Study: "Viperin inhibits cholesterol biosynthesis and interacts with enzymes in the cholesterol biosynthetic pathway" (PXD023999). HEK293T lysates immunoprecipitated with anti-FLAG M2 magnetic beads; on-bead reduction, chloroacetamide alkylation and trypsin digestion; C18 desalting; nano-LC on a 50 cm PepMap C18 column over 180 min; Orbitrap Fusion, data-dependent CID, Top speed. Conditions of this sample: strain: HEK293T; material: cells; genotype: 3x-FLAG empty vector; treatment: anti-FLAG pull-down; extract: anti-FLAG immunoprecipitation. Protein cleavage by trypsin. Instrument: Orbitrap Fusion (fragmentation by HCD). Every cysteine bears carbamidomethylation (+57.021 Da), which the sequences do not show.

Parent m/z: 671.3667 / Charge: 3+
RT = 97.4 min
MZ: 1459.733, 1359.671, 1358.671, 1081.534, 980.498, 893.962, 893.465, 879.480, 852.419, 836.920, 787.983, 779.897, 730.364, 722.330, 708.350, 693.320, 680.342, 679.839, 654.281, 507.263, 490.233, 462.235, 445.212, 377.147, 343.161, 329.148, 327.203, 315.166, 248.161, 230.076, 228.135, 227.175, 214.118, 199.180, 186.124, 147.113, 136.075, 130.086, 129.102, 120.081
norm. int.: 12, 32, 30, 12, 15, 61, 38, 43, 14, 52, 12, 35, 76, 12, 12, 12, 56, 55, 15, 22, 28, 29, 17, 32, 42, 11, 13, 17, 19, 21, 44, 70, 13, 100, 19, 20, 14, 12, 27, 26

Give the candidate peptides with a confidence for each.
LLLNVTPTVRPDADQMTK (confident)

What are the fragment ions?
y1-H2O: 129.102
y1-NH3: 130.086
y1: 147.113
internal-NV-CO: 186.124
a2: 199.180
internal-NV: 214.118
b2: 227.175
internal-LN: 228.135
y2: 248.161
internal-NVT: 315.166
internal-LNV: 327.203
y4-NH3: 490.233
y4: 507.263
y12(2+): 679.839
y12(2+) 13C: 680.342
y6: 693.320
y13(2+): 730.364
y14(2+): 779.897
y15(2+): 836.920
y16(2+): 893.465
y16(2+) 13C: 893.962
y12: 1358.671
y12 13C: 1359.671
y13: 1459.733

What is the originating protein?
SCY1-like protein 2 (SCYL2, Q6P3W7), residues 306 to 323.

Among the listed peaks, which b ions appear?
b2.

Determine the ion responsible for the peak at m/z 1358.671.
The m/z 1358.671 peak is y12, meaning the last 12 residues (PTVRPDADQMTK), charge 1+.